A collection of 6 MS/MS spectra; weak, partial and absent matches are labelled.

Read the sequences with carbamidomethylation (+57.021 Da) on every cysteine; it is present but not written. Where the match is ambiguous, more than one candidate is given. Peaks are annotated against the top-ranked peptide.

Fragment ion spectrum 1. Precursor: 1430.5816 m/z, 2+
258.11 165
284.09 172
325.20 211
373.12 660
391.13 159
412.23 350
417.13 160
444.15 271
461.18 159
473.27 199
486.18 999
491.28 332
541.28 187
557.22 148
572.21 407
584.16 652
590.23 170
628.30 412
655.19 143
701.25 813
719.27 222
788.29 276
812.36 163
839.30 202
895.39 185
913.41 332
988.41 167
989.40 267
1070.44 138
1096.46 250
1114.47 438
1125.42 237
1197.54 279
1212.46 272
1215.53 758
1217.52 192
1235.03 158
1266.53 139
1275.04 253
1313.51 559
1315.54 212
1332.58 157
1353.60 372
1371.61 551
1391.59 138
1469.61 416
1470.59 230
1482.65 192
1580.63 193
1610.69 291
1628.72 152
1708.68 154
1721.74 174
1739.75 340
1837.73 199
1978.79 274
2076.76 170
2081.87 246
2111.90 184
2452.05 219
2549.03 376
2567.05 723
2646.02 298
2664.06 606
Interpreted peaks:
m/z 325.20: y(3)
m/z 412.23: y(4)
m/z 541.28: y(5)
m/z 628.30: y(6)
m/z 1125.42: y(10)
m/z 1212.46: y(11)
m/z 1313.51: y(12)
m/z 391.13: b(3)
m/z 590.23: b(5)
m/z 719.27: b(6)
m/z 812.36: y(8)-H3PO4
m/z 913.41: y(9)-H3PO4
m/z 1114.47: y(11)-H3PO4
m/z 1215.53: y(12)-H3PO4
m/z 1371.61: y(14)-H3PO4
m/z 1580.63: y(15)-NH3
m/z 1628.72: y(16)-H3PO4
m/z 1708.68: y(16)-H2O
m/z 1837.73: y(17)-NH3
m/z 2452.05: y(23)-H2O
m/z 373.12: b(3)-H2O
m/z 444.15: b(4)-H2O
m/z 572.21: b(5)-H2O
m/z 701.25: b(6)-H2O
m/z 788.29: b(7)-H2O
m/z 988.41: b(9)-H2O
m/z 2646.02: b(25)-CH4SO
m/z 258.11: int QE
m/z 461.18: int NM[Oxidation]AQ
Sequences that fit:
1. ENM[Oxidation]AQESSIQEQGVTSNTS[Phospho]DSESSSK[Label:2H(4)] - high
2. ENM[Oxidation]AQESSIQEQGVTSNT[Phospho]SDSESSSK[Label:2H(4)] - very low
Intensity explained: 48%

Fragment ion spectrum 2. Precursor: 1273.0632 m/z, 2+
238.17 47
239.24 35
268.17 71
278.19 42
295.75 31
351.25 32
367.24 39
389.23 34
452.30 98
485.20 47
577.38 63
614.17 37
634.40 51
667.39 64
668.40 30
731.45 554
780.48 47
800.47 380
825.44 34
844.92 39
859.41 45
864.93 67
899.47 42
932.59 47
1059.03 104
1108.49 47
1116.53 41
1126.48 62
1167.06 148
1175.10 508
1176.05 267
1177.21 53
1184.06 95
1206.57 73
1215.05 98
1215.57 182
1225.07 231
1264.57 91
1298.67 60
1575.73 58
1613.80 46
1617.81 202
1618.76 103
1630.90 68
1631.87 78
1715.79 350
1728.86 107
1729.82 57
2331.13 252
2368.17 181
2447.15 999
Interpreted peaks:
m/z 268.17: y(2)
m/z 367.24: y(3)
m/z 577.38: y(5)
m/z 634.40: y(6)
m/z 731.45: y(7)
m/z 1728.86: y(16)
m/z 864.93: y(16) 2+
m/z 800.47: y(8)-H3PO4
m/z 932.59: y(9)-H3PO4
m/z 1613.80: y(15)-H2O
m/z 1630.90: y(16)-H3PO4
m/z 1059.03: y(20)-H3PO4 2+
m/z 1116.53: y(21)-H3PO4 2+
m/z 485.20: b(5)-H2O
m/z 1264.57: precursor-NH3 2+
Sequences that fit:
1. SQDATFS[Phospho]PGSEQAEK[Label:2H(4)]S[Phospho]PGPIVSR[Label:13C(6)] - low
2. SQDAT[Phospho]FSPGSEQAEK[Label:2H(4)]S[Phospho]PGPIVSR[Label:13C(6)] - very low

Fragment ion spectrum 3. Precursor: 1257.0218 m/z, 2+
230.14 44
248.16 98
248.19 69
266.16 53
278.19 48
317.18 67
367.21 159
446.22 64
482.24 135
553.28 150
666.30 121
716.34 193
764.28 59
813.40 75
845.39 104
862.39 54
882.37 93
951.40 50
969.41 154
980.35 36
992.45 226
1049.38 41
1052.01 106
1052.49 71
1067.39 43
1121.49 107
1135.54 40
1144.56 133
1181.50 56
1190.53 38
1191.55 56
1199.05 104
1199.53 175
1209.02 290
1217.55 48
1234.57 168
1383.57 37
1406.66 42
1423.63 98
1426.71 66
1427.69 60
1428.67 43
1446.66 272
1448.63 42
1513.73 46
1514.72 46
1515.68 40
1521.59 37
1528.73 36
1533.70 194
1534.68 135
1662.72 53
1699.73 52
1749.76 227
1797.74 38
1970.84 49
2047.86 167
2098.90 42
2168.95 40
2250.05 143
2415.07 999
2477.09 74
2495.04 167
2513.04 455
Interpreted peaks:
m/z 266.16: y(2)
m/z 367.21: y(3)
m/z 482.24: y(4)
m/z 553.28: y(5)
m/z 716.34: y(6)
m/z 845.39: y(7)
m/z 992.45: y(8)
m/z 1121.49: y(9)
m/z 1234.57: y(10)
m/z 1446.66: y(12)
m/z 1533.70: y(13)
m/z 1662.72: y(14)
m/z 1749.76: y(15)
m/z 2098.90: y(18)
m/z 248.16: b(2)
m/z 764.28: b(6)
m/z 980.35: b(8)
m/z 1067.39: b(9)
m/z 1521.59: b(13)
m/z 1217.55: y(10)-NH3
m/z 1428.67: y(12)-H2O
m/z 1515.68: y(13)-H2O
m/z 230.14: b(2)-H2O
m/z 317.18: b(3)-H3PO4
m/z 446.22: b(4)-H3PO4
m/z 666.30: b(6)-H3PO4
m/z 882.37: b(8)-H3PO4
m/z 969.41: b(9)-H3PO4
m/z 1049.38: b(9)-H2O
m/z 1181.50: b(11)-H3PO4
m/z 1423.63: b(13)-H3PO4
m/z 1699.73: b(15)-H3PO4
m/z 2513.04: precursor
Sequences that fit:
1. K[Label:2H(4)]DS[Phospho]EGYSESPDLEFEYADTDK[Label:2H(4)] - very high
Intensity explained: 52%

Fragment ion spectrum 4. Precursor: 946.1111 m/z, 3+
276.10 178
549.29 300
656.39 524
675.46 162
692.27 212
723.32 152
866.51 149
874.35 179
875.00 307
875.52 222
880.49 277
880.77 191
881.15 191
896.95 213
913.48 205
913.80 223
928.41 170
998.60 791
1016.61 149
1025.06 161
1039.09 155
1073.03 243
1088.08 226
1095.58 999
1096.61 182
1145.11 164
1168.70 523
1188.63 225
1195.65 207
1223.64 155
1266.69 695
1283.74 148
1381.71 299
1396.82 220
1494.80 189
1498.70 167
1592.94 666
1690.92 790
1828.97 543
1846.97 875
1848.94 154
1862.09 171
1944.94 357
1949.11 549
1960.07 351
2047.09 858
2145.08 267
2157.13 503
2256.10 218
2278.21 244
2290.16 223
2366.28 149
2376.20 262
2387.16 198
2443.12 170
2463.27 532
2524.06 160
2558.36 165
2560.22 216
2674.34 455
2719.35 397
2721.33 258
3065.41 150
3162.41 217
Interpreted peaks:
m/z 656.39: y(5)
m/z 1195.65: y(9)
m/z 1266.69: y(10)
m/z 1381.71: y(11)
m/z 1494.80: y(12)
m/z 1690.92: y(14)
m/z 1944.94: y(16)
m/z 2145.08: y(18)
m/z 1073.03: y(18) 2+
m/z 2387.16: y(20)
m/z 276.10: b(3)
m/z 692.27: b(7)
m/z 998.60: y(8)-H3PO4
m/z 1168.70: y(10)-H3PO4
m/z 1283.74: y(11)-H3PO4
m/z 1396.82: y(12)-H3PO4
m/z 1592.94: y(14)-H3PO4
m/z 880.49: y(15)-H3PO4 2+
m/z 1846.97: y(16)-H3PO4
m/z 1960.07: y(17)-H3PO4
m/z 2047.09: y(18)-H3PO4
m/z 2256.10: y(19)-NH3
m/z 1088.08: y(19)-H3PO4 2+
m/z 1145.11: y(20)-H3PO4 2+
m/z 2376.20: y(21)-H3PO4
m/z 1188.63: y(21)-H3PO4 2+
m/z 2463.27: y(22)-H3PO4
Sequences that fit:
1. AGM[Oxidation]SSNQSISS[Phospho]PVLDAVPR[Label:13C(6)]T[Phospho]PSR[Label:13C(6)]ER[Label:13C(6)] - high
Intensity explained: 53%

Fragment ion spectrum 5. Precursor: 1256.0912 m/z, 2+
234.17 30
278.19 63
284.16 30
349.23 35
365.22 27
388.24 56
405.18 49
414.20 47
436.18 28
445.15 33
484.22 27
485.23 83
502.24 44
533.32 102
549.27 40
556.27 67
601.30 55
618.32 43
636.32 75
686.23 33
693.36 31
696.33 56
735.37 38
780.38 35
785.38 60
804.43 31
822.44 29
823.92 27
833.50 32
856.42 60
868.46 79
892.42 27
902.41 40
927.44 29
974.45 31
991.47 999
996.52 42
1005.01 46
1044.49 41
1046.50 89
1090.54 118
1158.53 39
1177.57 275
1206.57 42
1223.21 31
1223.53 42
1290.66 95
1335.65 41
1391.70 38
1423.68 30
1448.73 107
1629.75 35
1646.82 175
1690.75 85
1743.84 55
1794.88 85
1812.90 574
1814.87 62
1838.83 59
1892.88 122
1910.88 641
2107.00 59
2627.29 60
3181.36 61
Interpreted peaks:
m/z 278.19: y(2)
m/z 365.22: y(3)
m/z 533.32: y(5)
m/z 780.38: y(7)
m/z 991.47: y(9)
m/z 1090.54: y(10)
m/z 1177.57: y(11)
m/z 1290.66: y(12)
m/z 1391.70: y(13)
m/z 1448.73: y(14)
m/z 1646.82: y(16)
m/z 823.92: y(16) 2+
m/z 1910.88: y(18)
m/z 2107.00: y(20)
m/z 405.18: b(4)
m/z 502.24: b(5)
m/z 601.30: b(6)
m/z 974.45: y(9)-NH3
m/z 1812.90: y(18)-H3PO4
m/z 1892.88: y(18)-H2O
m/z 1005.01: y(20)-H3PO4 2+
m/z 484.22: b(5)-H2O
m/z 284.16: int VSP
Sequences that fit:
1. SMVSPVPS[Phospho]PTGTISVPNSCPASPR[Label:13C(6)] - high
Intensity explained: 65%

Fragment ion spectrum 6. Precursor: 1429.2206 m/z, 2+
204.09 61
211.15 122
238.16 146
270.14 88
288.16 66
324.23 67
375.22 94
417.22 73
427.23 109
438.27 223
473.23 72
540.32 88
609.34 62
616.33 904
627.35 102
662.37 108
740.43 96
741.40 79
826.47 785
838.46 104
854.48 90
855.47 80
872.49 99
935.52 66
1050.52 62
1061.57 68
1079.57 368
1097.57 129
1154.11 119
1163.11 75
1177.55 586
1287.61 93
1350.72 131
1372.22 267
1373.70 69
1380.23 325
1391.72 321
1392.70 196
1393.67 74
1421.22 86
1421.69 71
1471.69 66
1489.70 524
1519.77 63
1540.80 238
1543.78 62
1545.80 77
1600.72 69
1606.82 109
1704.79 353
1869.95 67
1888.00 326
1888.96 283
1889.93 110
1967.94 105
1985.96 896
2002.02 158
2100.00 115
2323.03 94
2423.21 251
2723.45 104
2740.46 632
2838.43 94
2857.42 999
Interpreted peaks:
m/z 238.16: y(2)
m/z 375.22: y(3)
m/z 616.33: y(6)
m/z 826.47: y(8)
m/z 1177.55: y(11)
m/z 1489.70: y(14)
m/z 1704.79: y(16)
m/z 1985.96: y(19)
m/z 2100.00: y(20)
m/z 2423.21: y(23)
m/z 288.16: b(3)
m/z 872.49: b(8)
m/z 1079.57: y(11)-H3PO4
m/z 1287.61: y(12)-H2O
m/z 1391.72: y(14)-H3PO4
m/z 1471.69: y(14)-H2O
m/z 1519.77: y(15)-H3PO4
m/z 1600.72: y(15)-NH3
m/z 1888.00: y(19)-H3PO4
m/z 1967.94: y(19)-H2O
m/z 2002.02: y(20)-H3PO4
m/z 270.14: b(3)-H2O
m/z 417.22: b(4)-H2O
m/z 627.35: b(6)-H2O
m/z 740.43: b(7)-H2O
m/z 854.48: b(8)-H2O
m/z 855.47: b(8)-NH3
m/z 1380.23: precursor-H3PO4 2+
m/z 211.15: int PI
m/z 324.23: int PIL
m/z 438.27: int PILN
Sequences that fit:
1. SLSFPILNPALSQPSQPSS[Phospho]PLPGSHGR[Label:13C(6)] - high
2. SLSFPILNPALSQPSQPS[Phospho]SPLPGSHGR[Label:13C(6)] - very low
Intensity explained: 61%

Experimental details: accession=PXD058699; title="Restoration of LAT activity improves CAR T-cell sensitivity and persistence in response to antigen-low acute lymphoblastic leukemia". Derived from Homo sapiens. The proteins underwent trypsin digestion. Source instrument: Q Exactive HF-X. Note that fragments of known charge are reported as if singly charged.